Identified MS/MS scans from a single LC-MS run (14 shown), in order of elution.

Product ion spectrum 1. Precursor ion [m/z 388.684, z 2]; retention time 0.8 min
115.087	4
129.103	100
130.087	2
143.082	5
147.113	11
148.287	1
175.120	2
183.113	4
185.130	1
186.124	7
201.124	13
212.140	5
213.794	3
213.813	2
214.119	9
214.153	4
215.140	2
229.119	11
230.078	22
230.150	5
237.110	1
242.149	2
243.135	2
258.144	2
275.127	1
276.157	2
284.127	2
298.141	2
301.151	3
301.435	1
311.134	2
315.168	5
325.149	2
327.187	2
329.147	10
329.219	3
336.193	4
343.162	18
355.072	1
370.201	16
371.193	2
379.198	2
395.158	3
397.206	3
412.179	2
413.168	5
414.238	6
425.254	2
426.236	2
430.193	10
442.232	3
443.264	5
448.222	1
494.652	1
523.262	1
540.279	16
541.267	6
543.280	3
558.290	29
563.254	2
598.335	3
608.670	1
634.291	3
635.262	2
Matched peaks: y1 (147.113); y4 (448.222); y5 (563.254); y6 (634.291); b2 (143.082); b3 (214.119); b4 (329.147); y1-H2O (129.103); y1-NH3 (130.087); y2-CH4SO (230.150); b4-H2O (311.134); a2 (115.087); a3 (186.124); a4 (301.151)
Matches:
1. AAADGPM(+15.99)K	0.90

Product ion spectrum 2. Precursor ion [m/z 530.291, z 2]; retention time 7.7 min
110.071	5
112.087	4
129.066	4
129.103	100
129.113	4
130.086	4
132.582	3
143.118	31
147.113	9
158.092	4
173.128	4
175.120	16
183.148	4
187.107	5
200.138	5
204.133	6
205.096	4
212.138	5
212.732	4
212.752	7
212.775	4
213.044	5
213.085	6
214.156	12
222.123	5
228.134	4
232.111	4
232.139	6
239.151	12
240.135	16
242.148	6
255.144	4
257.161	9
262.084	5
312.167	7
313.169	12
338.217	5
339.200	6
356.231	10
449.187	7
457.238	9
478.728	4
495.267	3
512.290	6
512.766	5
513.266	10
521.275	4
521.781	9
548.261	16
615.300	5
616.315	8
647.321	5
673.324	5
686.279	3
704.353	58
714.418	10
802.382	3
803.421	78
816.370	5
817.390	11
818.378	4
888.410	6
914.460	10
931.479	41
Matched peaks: y1 (175.120); y3 (449.187); y4 (548.261); y6 (704.353); y7 (803.421); y8 (931.479); b2 (257.161); b3 (356.231); y1-NH3 (158.092); y8-NH3 (914.460); b2-H2O (239.151); b2-NH3 (240.135); b3-H2O (338.217); b3-NH3 (339.200); parent-NH3++ (521.781); internal QV-CO (200.138); internal QV (228.134); immonium R-NH3 (112.087); immonium R (129.113)
Matches:
1. KQVGVVC(+57.02)NR	0.99

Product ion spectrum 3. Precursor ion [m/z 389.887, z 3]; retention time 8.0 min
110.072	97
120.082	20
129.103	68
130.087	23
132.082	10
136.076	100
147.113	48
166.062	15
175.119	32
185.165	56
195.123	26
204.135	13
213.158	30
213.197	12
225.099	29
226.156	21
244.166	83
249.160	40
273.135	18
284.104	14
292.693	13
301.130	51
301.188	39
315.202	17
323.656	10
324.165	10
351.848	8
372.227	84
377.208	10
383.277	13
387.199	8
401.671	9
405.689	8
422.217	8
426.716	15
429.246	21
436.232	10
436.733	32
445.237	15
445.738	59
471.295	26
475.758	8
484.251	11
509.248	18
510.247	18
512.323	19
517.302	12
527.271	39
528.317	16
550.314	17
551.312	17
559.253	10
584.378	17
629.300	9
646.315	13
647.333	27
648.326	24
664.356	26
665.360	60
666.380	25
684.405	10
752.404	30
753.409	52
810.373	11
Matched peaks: y1 (147.113); y4 (484.251); b3 (383.277); b4 (512.323); b6 (684.405); b8++ (475.758); y1-H2O (129.103); y1-NH3 (130.087); immonium H (110.072)
Matches:
1. RLIEATHEAK	0.90
Probably co-isolated: IYHSHVNAPK [z=3] - y2 (244.166); y3 (315.202); y4 (429.246); y5 (528.317); y7 (752.404)

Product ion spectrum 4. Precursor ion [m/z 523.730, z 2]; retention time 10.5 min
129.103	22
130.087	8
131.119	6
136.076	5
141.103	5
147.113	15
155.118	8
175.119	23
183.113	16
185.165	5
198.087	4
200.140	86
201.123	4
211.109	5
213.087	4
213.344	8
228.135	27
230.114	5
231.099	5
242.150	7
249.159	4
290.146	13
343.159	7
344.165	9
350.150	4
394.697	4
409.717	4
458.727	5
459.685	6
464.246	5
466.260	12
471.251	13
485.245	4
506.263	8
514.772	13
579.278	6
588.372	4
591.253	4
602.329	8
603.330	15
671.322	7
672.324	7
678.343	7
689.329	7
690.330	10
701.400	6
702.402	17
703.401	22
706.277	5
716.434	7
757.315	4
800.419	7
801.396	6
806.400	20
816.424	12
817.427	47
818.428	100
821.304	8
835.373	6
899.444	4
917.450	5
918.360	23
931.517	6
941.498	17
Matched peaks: y1 (175.119); y2 (290.146); y4 (591.253); y5 (706.277); y6 (821.304); y7 (918.360); y7++ (459.685); b6 (757.315)
Matches:
1. KPDDWDDR	0.90
Probably co-isolated: NLDVSRPDK [z=2] - y1 (147.113); b2 (228.135); b3 (343.159); y5 (602.329); y6 (701.400); y7 (816.424)

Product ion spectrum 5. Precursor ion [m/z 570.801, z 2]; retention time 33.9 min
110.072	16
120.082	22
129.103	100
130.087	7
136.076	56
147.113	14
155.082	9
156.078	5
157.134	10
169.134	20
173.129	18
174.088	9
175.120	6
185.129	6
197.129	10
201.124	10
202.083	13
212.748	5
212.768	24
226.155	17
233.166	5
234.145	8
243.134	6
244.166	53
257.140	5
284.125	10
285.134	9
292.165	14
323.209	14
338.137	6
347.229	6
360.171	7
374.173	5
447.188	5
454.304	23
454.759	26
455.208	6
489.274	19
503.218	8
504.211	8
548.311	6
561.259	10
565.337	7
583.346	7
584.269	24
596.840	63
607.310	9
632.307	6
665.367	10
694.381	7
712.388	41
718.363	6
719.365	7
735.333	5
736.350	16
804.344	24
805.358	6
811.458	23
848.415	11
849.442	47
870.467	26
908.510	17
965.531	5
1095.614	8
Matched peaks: y1 (147.113); y2 (234.145); y3 (347.229); y5 (607.310); y6 (736.350); y7 (849.442); y8++ (489.274); b2 (292.165); y1-H2O (129.103); y1-NH3 (130.087); y6-NH3++ (360.171); internal LEM (374.173); internal LEME (503.218); immonium Y (136.076)
Matches:
1. YKLEMEISK	0.99
Probably co-isolated: GDKPADYGPVEEPLPK [z=3] - y2 (244.166); y4 (454.304); y5 (583.346); b6 (584.269); y6 (712.388); y7 (811.458); y8 (908.510); y9 (965.531)

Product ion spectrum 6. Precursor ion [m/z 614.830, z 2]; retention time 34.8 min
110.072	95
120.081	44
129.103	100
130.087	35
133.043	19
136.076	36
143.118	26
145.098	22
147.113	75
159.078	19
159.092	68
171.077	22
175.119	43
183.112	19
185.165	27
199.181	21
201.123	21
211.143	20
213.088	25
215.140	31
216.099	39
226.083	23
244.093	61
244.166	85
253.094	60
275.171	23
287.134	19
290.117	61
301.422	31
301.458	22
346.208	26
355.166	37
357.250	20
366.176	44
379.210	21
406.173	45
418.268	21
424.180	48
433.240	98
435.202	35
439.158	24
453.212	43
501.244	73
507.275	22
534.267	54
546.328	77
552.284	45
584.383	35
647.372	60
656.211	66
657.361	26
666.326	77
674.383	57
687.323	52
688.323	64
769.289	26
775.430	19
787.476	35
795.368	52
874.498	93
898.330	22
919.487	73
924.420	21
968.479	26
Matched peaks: y1 (147.113); y4 (418.268); y5 (546.328); y6 (674.383); y7 (787.476); y8 (874.498); b4 (355.166); y1-H2O (129.103); y1-NH3 (130.087); y6-NH3 (657.361); b5-H2O (424.180)
Matches:
1. (-17.03)-QAATSLQQASLK	0.99
Probably co-isolated: HDLSVNEEGSQTISAQK [z=3] - b2 (253.094); y2 (275.171); y3 (346.208); b3 (366.176); y4 (433.240); b4 (453.212); b5 (552.284); y6 (647.372); b6 (666.326); y7 (775.430); b7 (795.368); y9 (919.487)

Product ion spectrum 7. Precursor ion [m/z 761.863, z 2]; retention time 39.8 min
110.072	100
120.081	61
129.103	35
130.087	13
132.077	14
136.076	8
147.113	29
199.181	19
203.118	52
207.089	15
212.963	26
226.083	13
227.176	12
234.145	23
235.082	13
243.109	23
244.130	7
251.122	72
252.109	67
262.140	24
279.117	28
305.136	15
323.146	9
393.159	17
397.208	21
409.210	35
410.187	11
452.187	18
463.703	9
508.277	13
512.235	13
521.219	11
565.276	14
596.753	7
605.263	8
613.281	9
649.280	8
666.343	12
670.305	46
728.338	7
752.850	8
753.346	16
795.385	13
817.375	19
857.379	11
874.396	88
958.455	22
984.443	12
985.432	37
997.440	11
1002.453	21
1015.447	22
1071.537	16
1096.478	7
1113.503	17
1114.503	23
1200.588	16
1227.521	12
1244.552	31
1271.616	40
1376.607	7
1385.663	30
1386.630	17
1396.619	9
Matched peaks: y1 (147.113); y2 (262.140); y3 (409.210); y4 (508.277); y6 (666.343); y7 (795.385); y8 (958.455); y9 (1071.537); y10 (1200.588); y11 (1271.616); y12 (1385.663); b2 (252.109); b3 (323.146); b4 (452.187); b5 (565.276); b6 (728.338); b7 (857.379); b9 (1015.447); b10 (1114.503); b12 (1376.607); y1-H2O (129.103); y1-NH3 (130.087); y2-H2O (244.130); b2-NH3 (235.082); b3-H2O (305.136); b8-H2O++ (463.703); b9-H2O (997.440); b11-NH3 (1244.552); parent-H2O++ (752.850); parent-NH3++ (753.346); immonium H (110.072); immonium F (120.081); immonium Y (136.076)
Matches:
1. HNAEIYESAVFDK	0.99

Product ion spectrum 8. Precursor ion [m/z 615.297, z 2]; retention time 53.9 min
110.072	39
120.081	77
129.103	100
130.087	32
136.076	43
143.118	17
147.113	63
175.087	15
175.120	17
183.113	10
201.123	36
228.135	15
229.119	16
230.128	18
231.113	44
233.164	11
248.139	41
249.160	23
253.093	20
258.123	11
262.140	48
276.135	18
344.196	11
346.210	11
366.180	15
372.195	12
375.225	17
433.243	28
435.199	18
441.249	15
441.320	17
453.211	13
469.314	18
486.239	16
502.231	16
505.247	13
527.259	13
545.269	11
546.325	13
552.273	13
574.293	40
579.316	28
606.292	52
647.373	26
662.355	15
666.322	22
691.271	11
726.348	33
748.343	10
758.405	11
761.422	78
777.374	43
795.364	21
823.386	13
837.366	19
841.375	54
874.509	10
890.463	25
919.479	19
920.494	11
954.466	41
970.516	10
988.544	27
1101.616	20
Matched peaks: y1 (147.113); y2 (262.140); y3 (375.225); y5 (579.316); y6 (726.348); y7 (841.375); y8 (954.466); b2 (276.135); y1-H2O (129.103); y1-NH3 (130.087); y6-CH4SO (662.355); y7-CH4SO (777.374); y8-CH4SO (890.463); b2-H2O (258.123); b3-NH3 (372.195); b4-H2O (486.239); b6-NH3 (691.271); b7-H2O (837.366); a2 (248.139); parent-H2O++ (606.292); immonium F (120.081)
Matches:
1. QFIDM(+15.99)GFIDK	0.99
Probably co-isolated: HDLSVNEEGSQTISAQK [z=3] - b2 (253.093); y3 (346.210); b3 (366.180); y4 (433.243); b4 (453.211); y5 (546.325); y6 (647.373); b6 (666.322); b7 (795.364); y9 (919.479)

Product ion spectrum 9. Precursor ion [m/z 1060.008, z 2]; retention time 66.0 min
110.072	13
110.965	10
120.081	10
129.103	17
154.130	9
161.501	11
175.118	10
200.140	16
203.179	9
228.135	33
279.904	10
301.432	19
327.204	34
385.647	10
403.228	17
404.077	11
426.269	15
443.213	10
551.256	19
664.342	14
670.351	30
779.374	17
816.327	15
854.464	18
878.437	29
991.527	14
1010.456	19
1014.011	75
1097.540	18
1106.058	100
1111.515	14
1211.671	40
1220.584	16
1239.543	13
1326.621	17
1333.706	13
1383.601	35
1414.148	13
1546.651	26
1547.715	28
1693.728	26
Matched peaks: y1 (175.118); y9 (1010.456); y10 (1111.515); y11 (1239.543); y13 (1383.601); y14 (1546.651); y15 (1693.728); b2 (228.135); b3 (327.204); b4 (426.269); a2 (200.140); immonium F (120.081)
Matches:
1. NIVVFYGSQTGTAEEFSNR	0.99

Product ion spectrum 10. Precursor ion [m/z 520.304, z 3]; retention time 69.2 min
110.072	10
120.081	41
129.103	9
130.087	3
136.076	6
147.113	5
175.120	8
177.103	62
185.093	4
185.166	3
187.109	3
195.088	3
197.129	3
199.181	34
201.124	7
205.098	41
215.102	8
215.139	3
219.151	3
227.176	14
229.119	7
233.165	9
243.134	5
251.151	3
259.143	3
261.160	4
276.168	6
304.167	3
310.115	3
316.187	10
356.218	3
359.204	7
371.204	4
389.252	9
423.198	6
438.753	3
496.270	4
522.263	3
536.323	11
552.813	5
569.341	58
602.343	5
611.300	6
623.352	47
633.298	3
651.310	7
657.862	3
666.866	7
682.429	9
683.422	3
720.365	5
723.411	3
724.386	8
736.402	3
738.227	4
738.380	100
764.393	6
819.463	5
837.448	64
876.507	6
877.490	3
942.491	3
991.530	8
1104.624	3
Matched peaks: y1 (175.120); y3 (359.204); y5 (569.341); y6 (682.429); y8 (876.507); y8++ (438.753); y9 (991.530); y9++ (496.270); y10 (1104.624); y10++ (552.813); y11++ (602.343); y12++ (666.866); y13++ (723.411); b2 (227.176); b3 (356.218); y5-H2O++ (276.168); y12-H2O++ (657.862); a2 (199.181); internal DGH (310.115); internal IDGH (423.198); immonium H (110.072)
Matches:
1. LLEVIDGHIPLPSR	0.99
Probably co-isolated: GFVDSFLTR [z=2] - b2 (205.098); b3 (304.167); y3 (389.252); y4 (536.323); y5 (623.352); y6 (738.380); y7 (837.448)

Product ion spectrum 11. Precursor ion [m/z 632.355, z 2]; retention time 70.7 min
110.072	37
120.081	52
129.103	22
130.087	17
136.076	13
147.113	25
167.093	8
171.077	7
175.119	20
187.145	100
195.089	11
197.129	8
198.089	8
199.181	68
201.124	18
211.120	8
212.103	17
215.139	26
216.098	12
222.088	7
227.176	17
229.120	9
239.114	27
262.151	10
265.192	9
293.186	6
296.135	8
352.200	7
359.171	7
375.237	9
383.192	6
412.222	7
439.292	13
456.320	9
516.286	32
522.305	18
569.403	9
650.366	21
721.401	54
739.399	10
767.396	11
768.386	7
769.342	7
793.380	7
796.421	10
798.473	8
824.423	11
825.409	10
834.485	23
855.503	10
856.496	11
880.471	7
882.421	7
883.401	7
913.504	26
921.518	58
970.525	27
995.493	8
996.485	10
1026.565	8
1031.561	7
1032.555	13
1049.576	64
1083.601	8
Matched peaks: y1 (175.119); y2 (262.151); y3 (375.237); y4 (522.305); y5 (650.366); y6 (721.401); y7 (834.485); y8 (921.518); y9 (1049.576); b2 (215.139); y6-H2O++ (352.200); y9-H2O (1031.561); y9-NH3 (1032.555); y9-H2O++ (516.286); b2-H2O (197.129); b4-H2O (412.222); a2 (187.145); internal QS-H2O (198.089); internal SL (201.124); internal QS (216.098); immonium F (120.081)
Matches:
1. TIQSLAQFISR	0.99

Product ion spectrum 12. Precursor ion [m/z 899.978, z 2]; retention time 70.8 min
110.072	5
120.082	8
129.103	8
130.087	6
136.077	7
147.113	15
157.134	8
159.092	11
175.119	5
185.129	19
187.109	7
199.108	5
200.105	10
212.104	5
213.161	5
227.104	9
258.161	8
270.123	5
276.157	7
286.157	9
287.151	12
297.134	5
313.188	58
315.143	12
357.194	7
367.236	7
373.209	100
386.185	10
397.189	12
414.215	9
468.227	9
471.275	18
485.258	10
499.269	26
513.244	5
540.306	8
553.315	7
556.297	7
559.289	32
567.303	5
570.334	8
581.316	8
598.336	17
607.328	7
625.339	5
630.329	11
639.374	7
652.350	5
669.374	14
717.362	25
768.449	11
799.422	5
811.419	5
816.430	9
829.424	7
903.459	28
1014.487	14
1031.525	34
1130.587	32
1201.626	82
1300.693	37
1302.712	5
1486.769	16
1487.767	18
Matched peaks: y1 (147.113); y2 (276.157); y3 (373.209); y4 (559.289); y5 (630.329); y6 (717.362); y7 (816.430); y8 (903.459); y9 (1031.525); y10 (1130.587); y11 (1201.626); y12 (1300.693); y13 (1486.769); b2 (185.129); b3 (313.188); b4 (499.269); b5 (598.336); b6 (669.374); b7 (768.449); y1-H2O (129.103); y1-NH3 (130.087); y9-NH3 (1014.487); b6-NH3 (652.350); a2 (157.134); a4 (471.275); internal SV (187.109); internal PE-CO (199.108); internal AQ (200.105); internal PE (227.104); internal WV-CO (258.161); internal WV (286.157); internal WVA (357.194); internal AQW (386.185); internal QWV (414.215); immonium W (159.092); y13 iso1 (1487.767)
Matches:
1. LAQWVAVQSVSAWPEK	0.99

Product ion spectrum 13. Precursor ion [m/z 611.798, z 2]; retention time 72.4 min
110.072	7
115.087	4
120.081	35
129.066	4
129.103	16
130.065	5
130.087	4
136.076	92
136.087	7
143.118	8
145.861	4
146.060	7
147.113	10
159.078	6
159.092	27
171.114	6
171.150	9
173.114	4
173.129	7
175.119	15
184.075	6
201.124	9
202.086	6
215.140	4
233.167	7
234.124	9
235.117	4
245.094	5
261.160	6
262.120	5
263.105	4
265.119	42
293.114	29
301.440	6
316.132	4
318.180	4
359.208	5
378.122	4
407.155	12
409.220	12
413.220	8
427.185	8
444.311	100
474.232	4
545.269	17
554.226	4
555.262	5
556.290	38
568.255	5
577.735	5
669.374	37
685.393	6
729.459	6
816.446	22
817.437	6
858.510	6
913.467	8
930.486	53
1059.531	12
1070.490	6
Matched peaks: y1 (175.119); y3 (409.220); y4 (556.290); y5 (669.374); y6 (816.446); y7 (930.486); y8 (1059.531); b2 (293.114); b3 (407.155); b4 (554.226); y7-NH3 (913.467); a2 (265.119); internal FI-CO (233.167); internal NF-CO (234.124); internal FI (261.160); internal NF (262.120); immonium F (120.081); immonium Y (136.076)
Matches:
1. YENFIFSFR	0.99

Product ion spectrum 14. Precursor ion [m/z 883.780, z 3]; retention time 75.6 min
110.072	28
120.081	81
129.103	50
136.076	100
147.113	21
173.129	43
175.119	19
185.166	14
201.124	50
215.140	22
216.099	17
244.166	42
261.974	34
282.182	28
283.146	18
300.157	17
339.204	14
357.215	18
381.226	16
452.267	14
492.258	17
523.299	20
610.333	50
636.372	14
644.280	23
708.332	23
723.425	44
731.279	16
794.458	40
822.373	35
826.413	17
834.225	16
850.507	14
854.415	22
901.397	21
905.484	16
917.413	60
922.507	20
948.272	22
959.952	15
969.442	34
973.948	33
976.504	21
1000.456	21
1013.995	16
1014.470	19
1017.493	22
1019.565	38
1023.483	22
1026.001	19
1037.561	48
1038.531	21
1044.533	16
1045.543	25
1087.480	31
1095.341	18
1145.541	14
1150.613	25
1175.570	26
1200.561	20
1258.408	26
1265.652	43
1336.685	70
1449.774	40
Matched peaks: y1 (147.113); y2 (244.166); y3 (381.226); y4 (452.267); y5 (523.299); y6 (610.333); y7 (723.425); y8 (794.458); y9 (922.507); y11 (1150.613); y12 (1265.652); y13 (1336.685); y14 (1449.774); y19++ (1026.001); y22++ (1175.570); b2 (201.124); b4 (357.215); b10 (1087.480); b11 (1200.561); y1-H2O (129.103); y9-NH3 (905.484); y19-NH3++ (1017.493); b3-H2O (282.182); b4-H2O (339.204); a2 (173.129); internal GLE (300.157); immonium H (110.072)
Matches:
1. LSVGLEDEEDIIADLDQALSAAHPK	0.99

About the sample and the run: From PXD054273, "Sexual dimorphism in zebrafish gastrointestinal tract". Sample origin: Danio rerio. Experimental condition: material: gastrointestinal tract. Digestion protease: trypsin. Acquired on Q Exactive HF with HCD.